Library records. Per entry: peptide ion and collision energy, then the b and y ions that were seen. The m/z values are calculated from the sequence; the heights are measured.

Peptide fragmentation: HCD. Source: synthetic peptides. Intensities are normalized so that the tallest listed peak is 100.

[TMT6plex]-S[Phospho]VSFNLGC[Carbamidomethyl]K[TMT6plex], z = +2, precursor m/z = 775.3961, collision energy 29
(593.328 100) [y3]
(397.169 74) [b1]
(1054.555 54) [y7]
(706.412 49) [y4]
(376.276 47) [y1]
(820.455 47) [y5]
(1153.624 40) [y8]
(967.523 37) [y6]
(536.306 29) [y2]
(844.380 18) [b5]
(957.464 13) [b6]
(730.337 10) [b4]
(496.237 7) [b2]
(583.269 6) [b3]
(1014.486 5) [b7]
(1174.516 4) [b8]

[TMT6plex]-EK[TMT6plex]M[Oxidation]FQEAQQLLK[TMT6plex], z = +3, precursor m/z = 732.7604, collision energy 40
(376.276 100) [y1]
(489.360 93) [y2]
(602.444 52) [y3]
(730.502 34) [y4]
(929.598 20) [y6]
(359.213 19) [b1]
(634.341 19) [b6++]
(858.561 18) [y5]
(358.739 12) [b2++]
(569.820 11) [b5++]
(716.471 11) [b2]
(733.889 11) [b8++]
(1058.641 10) [y7]
(669.860 8) [b7++]
(797.919 6) [b9++]
(505.791 5) [b4++]
(1186.699 5) [y8]
(919.534 4) [y11++]
(432.257 3) [b3++]
(1333.768 3) [y9]
(854.461 2) [b10++]
(1010.575 2) [b4]
(1267.676 2) [b6]
(1820.998 2) [b11]
(863.506 1) [b3]

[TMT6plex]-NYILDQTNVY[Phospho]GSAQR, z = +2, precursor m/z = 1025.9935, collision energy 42
(344.213 100) [b1]
(507.276 86) [b2]
(620.361 45) [b3]
(175.119 40) [y1]
(848.472 31) [b5]
(733.445 18) [b4]
(518.268 12) [y5]
(303.178 9) [y2]
(374.215 9) [y3]
(976.530 7) [b6]
(461.247 6) [y4]
(860.366 5) [y7]
(761.298 4) [y6]
(1191.621 4) [b8]
(974.409 3) [y8]
(1075.457 3) [y9]
(1077.578 3) [b7]
(1318.542 3) [y11]
(1203.515 2) [y10]
(1290.689 2) [b9]
(1431.626 2) [y12]
(1707.774 1) [y14]

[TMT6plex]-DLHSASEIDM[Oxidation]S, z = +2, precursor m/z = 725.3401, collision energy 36
(485.246 100) [b7++]
(599.301 84) [b9++]
(420.724 52) [b6++]
(595.340 48) [b3]
(969.484 42) [b7]
(377.208 37) [b5++]
(458.281 31) [b2]
(682.372 31) [b4]
(345.197 29) [b1]
(253.085 27) [y2]
(753.409 26) [b5]
(840.441 16) [b6]
(541.788 14) [b8++]
(368.112 13) [y3]
(1197.595 12) [b9]
(1082.568 10) [b8]
(672.819 5) [b10++]
(481.196 3) [y4]

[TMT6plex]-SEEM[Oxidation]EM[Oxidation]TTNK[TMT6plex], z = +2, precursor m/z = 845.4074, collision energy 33
(575.287 100) [b3]
(591.366 94) [y3]
(376.276 88) [y1]
(446.245 86) [b2]
(490.319 86) [y2]
(692.414 59) [y4]
(317.202 51) [b1]
(851.365 35) [b5]
(839.449 27) [y5]
(722.323 25) [b4]
(968.492 20) [y6]
(1244.570 12) [y8]

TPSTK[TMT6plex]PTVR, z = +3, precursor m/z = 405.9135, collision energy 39
(509.316 100) [y7++]
(472.288 83) [y4]
(175.119 74) [y1]
(465.800 32) [y6++]
(199.108 25) [b2]
(415.276 18) [y5++]
(557.843 12) [y8++]
(375.235 11) [y3]
(274.187 8) [y2]
(744.445 6) [b5]
(236.648 4) [y4++]
(286.140 4) [b3]
(841.498 2) [b6]
(942.546 2) [b7]
(372.726 1) [b5++]

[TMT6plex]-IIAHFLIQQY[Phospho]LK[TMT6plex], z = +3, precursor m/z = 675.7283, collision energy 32
(406.255 100) [b5++]
(462.797 79) [b6++]
(332.721 64) [b4++]
(376.276 38) [y1]
(519.339 28) [b7++]
(664.434 27) [b4]
(489.360 26) [y2]
(732.389 25) [y3]
(527.375 18) [b3]
(583.368 18) [b8++]
(924.587 18) [b6]
(811.503 13) [b5]
(1037.671 12) [b7]
(1101.591 12) [y6]
(647.398 10) [b9++]
(430.728 9) [y4++]
(494.757 8) [y5++]
(768.912 7) [b10++]
(860.448 7) [y4]
(551.299 6) [y6++]
(343.254 5) [b1]
(456.338 5) [b2]
(988.507 3) [y5]
(1214.675 3) [y7]
(1165.729 2) [b8]
(825.455 1) [b11++]

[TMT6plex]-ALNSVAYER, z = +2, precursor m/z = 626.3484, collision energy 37
(175.119 100) [y1]
(785.472 48) [b6]
(615.366 46) [b4]
(301.207 44) [b1]
(714.435 32) [b5]
(528.334 20) [b3]
(414.291 19) [b2]
(951.489 18) [y8]
(838.405 14) [y7]
(1077.578 13) [b8]
(948.535 11) [b7]
(724.362 10) [y6]
(538.262 9) [y4]
(304.162 7) [y2]
(467.225 6) [y3]
(637.330 5) [y5]

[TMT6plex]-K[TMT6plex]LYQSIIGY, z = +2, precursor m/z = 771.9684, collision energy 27
(596.379 100) [b6++]
(652.921 93) [b7++]
(539.837 51) [b5++]
(681.431 34) [b8++]
(496.321 11) [b4++]
(1191.750 6) [b6]
(1078.666 5) [b5]
(352.187 4) [y3]
(991.634 4) [b4]
(182.081 3) [y1]
(239.103 3) [y2]
(700.512 2) [b2]
(863.576 2) [b3]

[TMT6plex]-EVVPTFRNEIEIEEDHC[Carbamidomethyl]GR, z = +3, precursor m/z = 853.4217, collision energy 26
(529.230 100) [y4]
(1015.518 67) [b15++]
(557.350 38) [b3]
(458.281 27) [b2]
(359.213 24) [b1]
(772.420 21) [b11++]
(175.119 18) [y1]
(1192.573 17) [b18++]
(651.356 14) [b9++]
(893.483 13) [b13++]
(1001.458 13) [y16++]
(529.813 11) [b7++]
(958.004 11) [b14++]
(755.450 10) [b5]
(1144.469 10) [y9]
(644.257 9) [y5]
(1257.553 9) [y10]
(773.299 8) [y6]
(902.342 8) [y7]
(392.171 7) [y3]
(1050.992 6) [y17++]
(586.835 5) [b8++]
(828.962 5) [b12++]
(1500.638 5) [y12]
(232.140 4) [y2]
(1386.595 4) [y11]
(707.898 3) [b10++]

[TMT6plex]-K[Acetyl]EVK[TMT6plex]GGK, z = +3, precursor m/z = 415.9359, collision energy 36
(529.318 100) [b2]
(400.276 52) [b1]
(493.326 42) [b4++]
(550.347 27) [b6++]
(628.387 22) [b3]
(521.837 21) [b5++]
(147.113 19) [y1]
(204.134 19) [y2]
(618.414 19) [y4]
(261.156 14) [y3]
(309.710 11) [y4++]
(265.163 8) [b2++]
(200.642 5) [b1++]
(359.245 5) [y5++]
(717.482 3) [y5]
(846.525 3) [y6]

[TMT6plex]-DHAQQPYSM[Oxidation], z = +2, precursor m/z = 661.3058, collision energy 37
(681.352 100) [b4]
(809.410 100) [b5]
(405.209 75) [b5++]
(253.085 64) [y2]
(553.293 63) [b3]
(482.256 46) [b2]
(341.180 42) [b4++]
(513.201 36) [y4]
(166.053 29) [y1]
(345.197 23) [b1]
(416.149 10) [y3]
(453.735 5) [b6++]
(1069.526 5) [b7]
(906.463 4) [b6]
(535.267 3) [b7++]

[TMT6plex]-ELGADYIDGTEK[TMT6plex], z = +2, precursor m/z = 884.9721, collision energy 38
(359.213 100) [b1]
(663.387 72) [y4]
(715.382 71) [b5]
(376.276 54) [y1]
(472.297 31) [b2]
(529.318 25) [b3]
(1106.557 23) [b8]
(778.414 20) [y5]
(878.446 18) [b6]
(505.318 17) [y2]
(1054.562 16) [y7]
(600.355 14) [b4]
(891.498 8) [y6]
(991.530 8) [b7]
(606.366 7) [y3]
(1297.647 5) [y10]
(1169.589 4) [y8]
(1410.731 4) [y11]
(1163.578 2) [b9]
(1240.626 2) [y9]
(1264.626 2) [b10]
(1393.668 2) [b11]

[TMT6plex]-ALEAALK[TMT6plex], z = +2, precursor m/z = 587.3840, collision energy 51
(301.207 100) [b1]
(543.334 69) [b3]
(376.276 42) [y1]
(414.291 33) [b2]
(614.371 33) [b4]
(489.360 14) [y2]
(685.408 14) [b5]
(560.397 7) [y3]
(631.434 5) [y4]
(760.477 2) [y5]